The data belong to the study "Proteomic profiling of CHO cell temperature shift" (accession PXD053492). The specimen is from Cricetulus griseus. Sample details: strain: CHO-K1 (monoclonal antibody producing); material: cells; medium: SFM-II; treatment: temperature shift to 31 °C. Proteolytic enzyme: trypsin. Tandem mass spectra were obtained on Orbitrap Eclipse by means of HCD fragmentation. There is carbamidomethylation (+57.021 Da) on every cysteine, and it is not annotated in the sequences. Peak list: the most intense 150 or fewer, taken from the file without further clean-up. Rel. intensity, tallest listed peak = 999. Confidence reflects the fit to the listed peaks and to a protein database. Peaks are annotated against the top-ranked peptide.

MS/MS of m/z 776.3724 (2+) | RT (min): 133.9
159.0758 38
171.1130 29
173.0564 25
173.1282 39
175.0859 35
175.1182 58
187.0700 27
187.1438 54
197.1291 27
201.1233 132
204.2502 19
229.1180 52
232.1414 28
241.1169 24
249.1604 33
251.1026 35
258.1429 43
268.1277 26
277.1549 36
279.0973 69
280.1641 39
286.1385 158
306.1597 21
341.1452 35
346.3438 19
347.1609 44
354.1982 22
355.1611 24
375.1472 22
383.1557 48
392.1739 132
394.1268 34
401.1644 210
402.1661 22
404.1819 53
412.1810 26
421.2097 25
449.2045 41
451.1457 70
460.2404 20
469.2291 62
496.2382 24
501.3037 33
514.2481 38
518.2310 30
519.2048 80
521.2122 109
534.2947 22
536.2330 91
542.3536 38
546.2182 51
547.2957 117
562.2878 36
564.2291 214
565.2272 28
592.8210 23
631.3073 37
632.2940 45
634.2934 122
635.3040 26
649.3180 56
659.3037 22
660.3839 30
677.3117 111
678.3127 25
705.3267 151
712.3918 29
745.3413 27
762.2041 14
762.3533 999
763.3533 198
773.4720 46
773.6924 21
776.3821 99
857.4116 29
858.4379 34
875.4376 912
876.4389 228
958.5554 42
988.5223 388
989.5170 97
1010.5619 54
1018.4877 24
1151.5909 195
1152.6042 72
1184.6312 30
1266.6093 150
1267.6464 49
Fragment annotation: 175.1182 is y1 +R | 232.1414 is y2 +G | 392.1739 is y3 +C | 521.2122 is y4 +E | 634.2934 is y5 +L | 705.3267 is y6 +A | 762.3533 is y7 +G | 875.4376 is y8 +L | 988.5223 is y9 +I | 1151.5909 is y10 +Y | 1266.6093 is y11 +D | 173.0564 is b2 +DG | 286.1385 is b3 +L | 401.1644 is b4 +D | 564.2291 is b5 +Y | 677.3117 is b6 +I | 375.1472 is y3-NH3 | 268.1277 is b3-H2O | 383.1557 is b4-H2O | 546.2182 is b5-H2O | 659.3037 is b6-H2O | 258.1429 is a3 | 536.2330 is a5 | 649.3180 is a6 | 171.1130 is int(GL) | 201.1233 is int(LD-CO) | 229.1180 is int(LD) | 249.1604 is int(YI-CO) | 251.1026 is int(DY-CO) | 277.1549 is int(YI) | 279.0973 is int(DY) | 449.2045 is int(GLDY) | 402.1661 is b4 13C | 565.2272 is b5 13C | 678.3127 is b6 13C | 763.3533 is y7 13C | 876.4389 is y8 13C | 989.5170 is y9 13C | 1152.6042 is y10 13C
Sequence: DGLDYILGALECGR 99%
Modifications: only the fixed ones
Calculated monoisotopic mass: 1550.7399 Da
Backbone bonds with an ion: 12 of 13
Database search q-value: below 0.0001
Residues the ladder does not order: D1-G2